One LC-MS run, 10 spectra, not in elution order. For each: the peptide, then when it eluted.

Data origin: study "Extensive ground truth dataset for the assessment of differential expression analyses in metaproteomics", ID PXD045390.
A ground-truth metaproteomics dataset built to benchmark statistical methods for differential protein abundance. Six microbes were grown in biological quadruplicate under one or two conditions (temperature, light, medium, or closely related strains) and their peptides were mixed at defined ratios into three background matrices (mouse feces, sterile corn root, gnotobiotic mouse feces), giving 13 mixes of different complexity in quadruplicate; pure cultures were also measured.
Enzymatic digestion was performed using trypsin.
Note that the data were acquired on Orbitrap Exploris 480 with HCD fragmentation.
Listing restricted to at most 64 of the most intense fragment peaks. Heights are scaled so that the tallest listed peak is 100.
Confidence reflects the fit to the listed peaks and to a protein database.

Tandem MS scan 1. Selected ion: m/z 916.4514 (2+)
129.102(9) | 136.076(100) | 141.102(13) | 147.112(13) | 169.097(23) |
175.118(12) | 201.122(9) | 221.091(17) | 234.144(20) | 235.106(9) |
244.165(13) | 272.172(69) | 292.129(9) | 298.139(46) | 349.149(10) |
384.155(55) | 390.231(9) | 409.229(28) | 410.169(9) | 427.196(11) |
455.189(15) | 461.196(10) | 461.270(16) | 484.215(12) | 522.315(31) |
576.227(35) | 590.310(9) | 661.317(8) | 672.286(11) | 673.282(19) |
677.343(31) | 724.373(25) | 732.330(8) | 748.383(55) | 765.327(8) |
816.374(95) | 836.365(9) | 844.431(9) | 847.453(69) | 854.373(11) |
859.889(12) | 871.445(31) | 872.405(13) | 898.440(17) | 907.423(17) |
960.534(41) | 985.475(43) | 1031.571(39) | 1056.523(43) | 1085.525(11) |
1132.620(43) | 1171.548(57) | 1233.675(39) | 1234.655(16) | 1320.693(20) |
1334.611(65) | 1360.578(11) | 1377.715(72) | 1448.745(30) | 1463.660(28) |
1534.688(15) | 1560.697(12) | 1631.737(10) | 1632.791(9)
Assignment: YGYAGSTTAIVASEAGVSK
ID confidence: highly likely, 90%
Fragment assignments: y1-H2O 129.102 | imm. Y 136.076 | y1 147.112 | b2 221.091 | y2 234.144 | internal-YA 235.106 | internal-GYA 292.129 | internal-GYAG 349.149 | b3 384.155 | y4 390.231 | a4 427.196 | b4 455.189 | y5 461.270 | y6 590.310 | y7 677.343 | y8 748.383 | y9 847.453 | b9-H2O 854.373 | y10 960.534 | y11 1031.571 | y12 1132.620 | y13 1233.675 | y14 1320.693 | y15 1377.715 | y16 1448.745
Probable second peptide in the scan: LSPAEYDANFSDLHPR, 2+, precursor 916.43. Ions: y1 175.118 | b2 201.122 | y2 272.172 | y3 409.229 | y4 522.315 | b6 661.317 | y6 724.373 | y7 871.445 | y9 1056.523 | y10 1171.548 | y11 1334.611 | y12 1463.660 | y13 1534.688 | b14 1560.697 | y14 1631.737
Eluted at 78.7 min

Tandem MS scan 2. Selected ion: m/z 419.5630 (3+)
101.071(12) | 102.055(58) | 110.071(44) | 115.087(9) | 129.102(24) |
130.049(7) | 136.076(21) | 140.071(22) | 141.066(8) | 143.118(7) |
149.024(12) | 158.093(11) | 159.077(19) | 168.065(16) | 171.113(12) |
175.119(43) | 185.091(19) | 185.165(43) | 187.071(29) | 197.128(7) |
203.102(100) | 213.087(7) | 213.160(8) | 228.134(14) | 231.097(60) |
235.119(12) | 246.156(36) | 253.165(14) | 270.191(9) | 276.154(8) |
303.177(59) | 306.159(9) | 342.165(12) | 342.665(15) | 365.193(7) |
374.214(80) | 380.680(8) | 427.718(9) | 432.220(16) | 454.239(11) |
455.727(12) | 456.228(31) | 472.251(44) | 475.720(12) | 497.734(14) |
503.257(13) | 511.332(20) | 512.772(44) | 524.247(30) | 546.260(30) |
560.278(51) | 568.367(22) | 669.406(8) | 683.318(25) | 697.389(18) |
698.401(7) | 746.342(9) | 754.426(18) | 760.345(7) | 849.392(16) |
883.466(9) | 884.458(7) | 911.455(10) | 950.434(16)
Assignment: IRLQGEGEAGAR
ID confidence: almost certain, 99%
Fragment assignments: imm. Q 101.071 | imm. E 102.055 | y1-NH3 158.093 | y1 175.119 | y2 246.156 | b2-NH3 253.165 | b2 270.191 | y3 303.177 | y4 374.214 | y5 503.257 | b4 511.332 | y6 560.278 | y8 746.342 | b7 754.426 | b8 883.466
Eluted at 38.9 min

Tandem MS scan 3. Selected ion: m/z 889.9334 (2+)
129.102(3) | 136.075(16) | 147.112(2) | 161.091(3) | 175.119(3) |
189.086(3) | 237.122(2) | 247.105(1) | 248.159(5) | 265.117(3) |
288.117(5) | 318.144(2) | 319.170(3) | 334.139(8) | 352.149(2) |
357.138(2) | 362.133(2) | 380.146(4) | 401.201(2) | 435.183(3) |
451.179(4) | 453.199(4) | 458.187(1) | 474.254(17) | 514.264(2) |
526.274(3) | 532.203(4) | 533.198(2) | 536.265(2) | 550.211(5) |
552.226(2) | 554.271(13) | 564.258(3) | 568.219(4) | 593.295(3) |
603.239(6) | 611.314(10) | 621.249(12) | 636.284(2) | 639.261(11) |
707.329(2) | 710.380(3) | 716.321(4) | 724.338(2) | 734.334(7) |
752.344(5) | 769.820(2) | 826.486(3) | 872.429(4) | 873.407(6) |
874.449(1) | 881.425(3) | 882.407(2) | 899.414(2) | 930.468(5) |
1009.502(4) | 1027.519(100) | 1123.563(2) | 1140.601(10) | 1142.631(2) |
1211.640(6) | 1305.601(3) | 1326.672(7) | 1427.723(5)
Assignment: STYTDALPGYVHPETK
ID confidence: almost certain, 99%
Fragment assignments: y1-H2O 129.102 | imm. Y 136.075 | y1 147.112 | a2 161.091 | b2 189.086 | internal-TY-CO 237.122 | internal-TY-H2O 247.105 | y2 248.159 | internal-TY 265.117 | internal-TDA 288.117 | internal-PGY 318.144 | b3-H2O 334.139 | b3 352.149 | internal-YTD-H2O 362.133 | internal-YTD 380.146 | internal-TDAL 401.201 | b4-H2O 435.183 | internal-YTDA 451.179 | b4 453.199 | y4 474.254 | y9^2 514.264 | b5-H2O 550.211 | internal-PGYVH 554.271 | b5 568.219 | y5-H2O 593.295 | y5 611.314 | b6-H2O 621.249 | b6 639.261 | y6 710.380 | b7-H2O 734.334 | b7 752.344 | precursor-NH3^2 881.425 | y8 930.468 | y9-H2O 1009.502 | y9 1027.519 | y10-NH3 1123.563 | y10 1140.601 | y11 1211.640 | b12 1305.601 | y12 1326.672 | y13 1427.723
Eluted at 70.5 min

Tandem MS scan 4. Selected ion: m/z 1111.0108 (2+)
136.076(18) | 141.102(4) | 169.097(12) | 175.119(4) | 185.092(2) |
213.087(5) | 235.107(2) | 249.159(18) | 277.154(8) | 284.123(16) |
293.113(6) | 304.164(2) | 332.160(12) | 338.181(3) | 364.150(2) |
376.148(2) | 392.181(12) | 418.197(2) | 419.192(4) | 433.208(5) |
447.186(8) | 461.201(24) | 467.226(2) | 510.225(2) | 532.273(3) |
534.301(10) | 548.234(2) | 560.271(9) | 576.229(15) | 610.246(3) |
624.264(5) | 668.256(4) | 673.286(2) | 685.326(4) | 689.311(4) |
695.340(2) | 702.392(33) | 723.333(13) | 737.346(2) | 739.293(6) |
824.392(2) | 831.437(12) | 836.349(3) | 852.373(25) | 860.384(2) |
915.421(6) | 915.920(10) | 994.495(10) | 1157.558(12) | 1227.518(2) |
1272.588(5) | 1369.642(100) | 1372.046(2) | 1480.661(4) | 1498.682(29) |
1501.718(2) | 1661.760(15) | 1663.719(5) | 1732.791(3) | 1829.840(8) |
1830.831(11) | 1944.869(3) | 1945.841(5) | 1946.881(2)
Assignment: YIDPAYEPDYYEPAPVYR
ID confidence: almost certain, 99%
Fragment assignments: imm. Y 136.076 | internal-PA-CO 141.102 | internal-PA 169.097 | y1 175.119 | internal-DP-CO 185.092 | internal-DP 213.087 | internal-AY 235.107 | a2 249.159 | b2 277.154 | internal-DPA 284.123 | internal-YE 293.113 | internal-PAY 332.160 | y2 338.181 | internal-AYE 364.150 | internal-PDY 376.148 | b3 392.181 | internal-DPAY 447.186 | internal-PAYE 461.201 | a5 532.273 | y4 534.301 | b5 560.271 | internal-PDYYE 668.256 | internal-PAYEPD 673.286 | y11^2 685.326 | a6 695.340 | y6 702.392 | b6 723.333 | y7 831.437 | b7 852.373 | y15^2 915.421 | y15^2+i 915.920 | y8 994.495 | y9 1157.558 | b10 1227.518 | y10 1272.588 | y11 1369.642 | y12-H2O 1480.661 | y12 1498.682 | y13 1661.760 | y14 1732.791 | y15 1829.840 | y15+i 1830.831 | y16 1944.869
Eluted at 101.8 min

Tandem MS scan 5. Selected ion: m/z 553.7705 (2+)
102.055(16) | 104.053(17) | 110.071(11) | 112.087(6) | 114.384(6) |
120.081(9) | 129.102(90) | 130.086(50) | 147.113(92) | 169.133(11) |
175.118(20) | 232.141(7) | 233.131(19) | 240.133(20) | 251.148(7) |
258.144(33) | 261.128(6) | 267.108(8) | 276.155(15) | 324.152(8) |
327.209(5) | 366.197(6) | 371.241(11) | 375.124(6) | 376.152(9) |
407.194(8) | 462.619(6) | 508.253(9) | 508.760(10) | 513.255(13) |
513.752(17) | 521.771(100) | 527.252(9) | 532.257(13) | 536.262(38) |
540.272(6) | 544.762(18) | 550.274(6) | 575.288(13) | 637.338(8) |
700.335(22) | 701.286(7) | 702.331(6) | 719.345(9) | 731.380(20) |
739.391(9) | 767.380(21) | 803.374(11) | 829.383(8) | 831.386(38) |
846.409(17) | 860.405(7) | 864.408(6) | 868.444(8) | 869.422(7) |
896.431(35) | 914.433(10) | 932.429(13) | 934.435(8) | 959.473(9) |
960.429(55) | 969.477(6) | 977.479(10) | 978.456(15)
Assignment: M[Oxidation]LDRPAMEK
ID confidence: almost certain, 99%
Fragment assignments: imm. E 102.055 | imm. M 104.053 | imm. R-NH3 112.087 | y1-H2O 129.102 | y1-NH3 130.086 | y1 147.113 | a2 233.131 | y2-H2O 258.144 | b2 261.128 | y2 276.155 | y6^2 366.197 | b3 376.152 | y3 407.194 | precursor-CH4SO^2 521.771 | b4 532.257 | precursor-H2O^2 544.762 | y5 575.288 | b6 700.335 | y6 731.380 | y7-NH3 829.383 | b7 831.386 | y7 846.409 | b8-CH4SO 896.431 | a8 932.429 | b8 960.429
Eluted at 38.0 min

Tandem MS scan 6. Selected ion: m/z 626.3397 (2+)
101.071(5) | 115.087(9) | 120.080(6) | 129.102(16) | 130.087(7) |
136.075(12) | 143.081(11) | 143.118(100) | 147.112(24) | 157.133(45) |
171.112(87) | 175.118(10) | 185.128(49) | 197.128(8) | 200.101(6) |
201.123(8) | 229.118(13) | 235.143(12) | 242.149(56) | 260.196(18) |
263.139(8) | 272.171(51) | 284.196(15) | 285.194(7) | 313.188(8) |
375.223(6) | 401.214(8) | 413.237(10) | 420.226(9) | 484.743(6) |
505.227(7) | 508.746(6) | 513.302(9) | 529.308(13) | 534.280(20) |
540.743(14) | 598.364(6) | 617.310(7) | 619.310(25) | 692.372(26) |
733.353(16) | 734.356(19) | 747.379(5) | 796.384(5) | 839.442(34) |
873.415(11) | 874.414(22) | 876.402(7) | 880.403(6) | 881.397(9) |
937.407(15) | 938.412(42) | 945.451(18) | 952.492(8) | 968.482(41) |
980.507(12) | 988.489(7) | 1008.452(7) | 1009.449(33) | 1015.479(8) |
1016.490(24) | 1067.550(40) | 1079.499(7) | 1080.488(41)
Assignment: AIVEFYKEPR
ID confidence: almost certain, 99%
Fragment assignments: imm. F 120.080 | imm. Y 136.075 | a2 157.133 | y1 175.118 | b2 185.128 | y2 272.171 | b3 284.196 | y3 401.214 | b4 413.237 | y6^2 420.226 | y7^2 484.743 | y4 529.308 | y8^2 534.280 | y5 692.372 | y6 839.442 | y7 968.482 | b8 980.507 | y8 1067.550
Probable second peptide in the scan: AVAAGM[Oxidation]NPM[Oxidation]DLK, 2+, precursor 625.30. Ions: y1 147.112 | b2 171.112 | b3 242.149 | y2 260.196 | b4 313.188 | y3 375.223 | y5 619.310 | y6 733.353 | y8 937.407 | y9 1008.452
Eluted at 61.7 min

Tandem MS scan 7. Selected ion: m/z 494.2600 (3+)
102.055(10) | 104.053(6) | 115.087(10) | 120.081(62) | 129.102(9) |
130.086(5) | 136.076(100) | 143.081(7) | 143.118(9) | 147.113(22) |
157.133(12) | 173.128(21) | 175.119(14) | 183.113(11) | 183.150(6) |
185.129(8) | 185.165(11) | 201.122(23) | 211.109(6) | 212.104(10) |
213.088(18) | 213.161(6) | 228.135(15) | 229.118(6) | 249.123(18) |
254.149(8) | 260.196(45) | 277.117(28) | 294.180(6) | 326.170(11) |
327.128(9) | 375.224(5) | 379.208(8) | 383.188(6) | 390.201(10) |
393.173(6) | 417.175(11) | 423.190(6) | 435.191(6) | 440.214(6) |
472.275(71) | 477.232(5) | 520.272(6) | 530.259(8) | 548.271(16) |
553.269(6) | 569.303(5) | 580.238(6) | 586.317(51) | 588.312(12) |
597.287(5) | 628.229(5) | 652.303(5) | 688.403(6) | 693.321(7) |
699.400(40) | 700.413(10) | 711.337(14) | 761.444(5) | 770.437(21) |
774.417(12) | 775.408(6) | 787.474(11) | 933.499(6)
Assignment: FELSAYALNPDIK
ID confidence: almost certain, 99%
Fragment assignments: imm. E 102.055 | imm. F 120.081 | y1-H2O 129.102 | y1-NH3 130.086 | imm. Y 136.076 | y1 147.113 | internal-AL-CO 157.133 | internal-LS-CO 173.128 | internal-LS-H2O 183.113 | internal-AL 185.129 | internal-LS 201.122 | internal-NP 212.104 | internal-PD 213.088 | internal-LN 228.135 | internal-DI 229.118 | a2 249.123 | y2 260.196 | b2 277.117 | internal-PDI 326.170 | internal-NPD 327.128 | y3 375.224 | b3 390.201 | internal-SAYA 393.173 | internal-LNPD 440.214 | y4 472.275 | b4 477.232 | a5 520.272 | b5-H2O 530.259 | b5 548.271 | y5 586.317 | b6-H2O 693.321 | y6 699.400 | b6 711.337 | y7 770.437 | y8 933.499
Eluted at 105.7 min

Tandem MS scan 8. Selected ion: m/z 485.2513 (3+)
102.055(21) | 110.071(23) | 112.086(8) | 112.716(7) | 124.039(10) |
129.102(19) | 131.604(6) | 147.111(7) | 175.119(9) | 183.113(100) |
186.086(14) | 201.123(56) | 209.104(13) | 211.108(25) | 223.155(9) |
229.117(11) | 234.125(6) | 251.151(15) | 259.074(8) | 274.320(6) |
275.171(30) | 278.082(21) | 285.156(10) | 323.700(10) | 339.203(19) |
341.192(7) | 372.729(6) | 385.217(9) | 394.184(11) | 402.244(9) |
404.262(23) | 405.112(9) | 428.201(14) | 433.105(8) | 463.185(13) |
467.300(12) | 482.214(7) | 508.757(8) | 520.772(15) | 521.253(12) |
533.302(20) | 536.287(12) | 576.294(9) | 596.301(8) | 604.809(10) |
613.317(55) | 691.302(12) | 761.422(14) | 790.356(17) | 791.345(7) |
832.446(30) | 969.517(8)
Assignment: EVGQAHADLETRK
ID confidence: almost certain, 99%
Fragment assignments: a1 102.055 | imm. H 110.071 | imm. R-NH3 112.086 | y1-H2O 129.102 | y1 147.111 | internal-GQ 186.086 | a2 201.123 | internal-AH 209.104 | b2-H2O 211.108 | b2 229.117 | internal-VGQ 285.156 | y5^2 323.700 | internal-GQAH 394.184 | y3 404.262 | y9^2 520.772 | y4 533.302 | y10-NH3^2 576.294 | y11-NH3^2 604.809 | y11^2 613.317 | y6 761.422 | b8-H2O 790.356 | b8-NH3 791.345 | y7 832.446 | y8 969.517
Eluted at 34.3 min

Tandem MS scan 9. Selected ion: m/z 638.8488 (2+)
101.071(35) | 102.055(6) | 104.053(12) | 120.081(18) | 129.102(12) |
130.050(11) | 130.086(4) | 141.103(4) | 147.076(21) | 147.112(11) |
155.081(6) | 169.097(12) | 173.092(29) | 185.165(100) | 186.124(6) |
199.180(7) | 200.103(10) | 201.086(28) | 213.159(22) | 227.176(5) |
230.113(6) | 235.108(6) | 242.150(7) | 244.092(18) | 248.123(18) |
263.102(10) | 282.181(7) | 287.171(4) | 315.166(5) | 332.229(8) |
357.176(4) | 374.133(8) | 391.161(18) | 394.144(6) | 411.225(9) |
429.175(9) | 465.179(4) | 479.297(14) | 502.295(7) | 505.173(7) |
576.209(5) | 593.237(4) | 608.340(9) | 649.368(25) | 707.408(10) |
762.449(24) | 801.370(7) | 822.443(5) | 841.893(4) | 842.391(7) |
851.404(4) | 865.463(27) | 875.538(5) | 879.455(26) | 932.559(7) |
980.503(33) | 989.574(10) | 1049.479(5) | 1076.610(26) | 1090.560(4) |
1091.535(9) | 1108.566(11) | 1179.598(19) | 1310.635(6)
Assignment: AESGGLIFNQLK
ID confidence: almost certain, 99%
Fragment assignments: imm. Q 101.071 | imm. E 102.055 | imm. F 120.081 | y1-H2O 129.102 | y1-NH3 130.086 | y1 147.112 | a2 173.092 | b2 201.086 | internal-SGGL 315.166 | y4 502.295 | y5 649.368 | y6 762.449 | y7 875.538 | y8 932.559 | y9 989.574 | y10 1076.610
Probable second peptide in the scan: VIQDFMAQTGDVEFGKK, 3+, precursor 638.32. Ions: b2 213.159 | y3 332.229 | y4 479.297 | y5 608.340 | y6 707.408 | y8 879.455 | y9 980.503 | y10 1108.566 | y11 1179.598 | y12 1310.635
Eluted at 85.1 min

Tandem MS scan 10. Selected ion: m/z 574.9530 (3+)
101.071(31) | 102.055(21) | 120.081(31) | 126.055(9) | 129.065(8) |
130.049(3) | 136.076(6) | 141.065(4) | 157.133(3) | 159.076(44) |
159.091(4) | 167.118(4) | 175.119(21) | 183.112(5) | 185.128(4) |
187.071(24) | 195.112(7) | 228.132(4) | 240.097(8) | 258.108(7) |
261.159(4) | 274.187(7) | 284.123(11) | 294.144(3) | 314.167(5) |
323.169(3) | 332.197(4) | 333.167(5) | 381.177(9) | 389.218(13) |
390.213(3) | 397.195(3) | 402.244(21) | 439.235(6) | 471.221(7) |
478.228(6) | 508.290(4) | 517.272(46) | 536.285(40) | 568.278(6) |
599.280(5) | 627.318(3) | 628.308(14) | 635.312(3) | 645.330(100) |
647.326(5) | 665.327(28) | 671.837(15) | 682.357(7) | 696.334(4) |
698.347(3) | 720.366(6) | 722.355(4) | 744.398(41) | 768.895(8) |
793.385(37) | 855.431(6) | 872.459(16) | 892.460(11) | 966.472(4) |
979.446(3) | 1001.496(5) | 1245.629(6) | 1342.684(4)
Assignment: DAPPPPFEQVQDQVR
ID confidence: almost certain, 99%
Fragment assignments: imm. Q 101.071 | imm. E 102.055 | imm. F 120.081 | a2 159.076 | internal-PP-CO 167.118 | y1 175.119 | b2 187.071 | internal-PP 195.112 | internal-QV 228.132 | internal-EQ-H2O 240.097 | internal-EQ 258.108 | y2 274.187 | b3 284.123 | y5-H2O^2 314.167 | y5^2 323.169 | b4 381.177 | internal-PPPP 389.218 | y3 402.244 | internal-PPPF 439.235 | internal-PPFE 471.221 | b5 478.228 | y4 517.272 | internal-PPPPF 536.285 | internal-PPPFE 568.278 | internal-PPFEQ 599.280 | y5-H2O 627.318 | y5-NH3 628.308 | y5 645.330 | internal-PPPPFE 665.327 | y11^2 671.837 | internal-PPPFEQ 696.334 | internal-PPFEQV 698.347 | y12^2 720.366 | b7 722.355 | y6 744.398 | y13^2 768.895 | y7-NH3 855.431 | y7 872.459 | b9 979.446 | y8 1001.496 | y10 1245.629 | y11 1342.684
Eluted at 89.2 min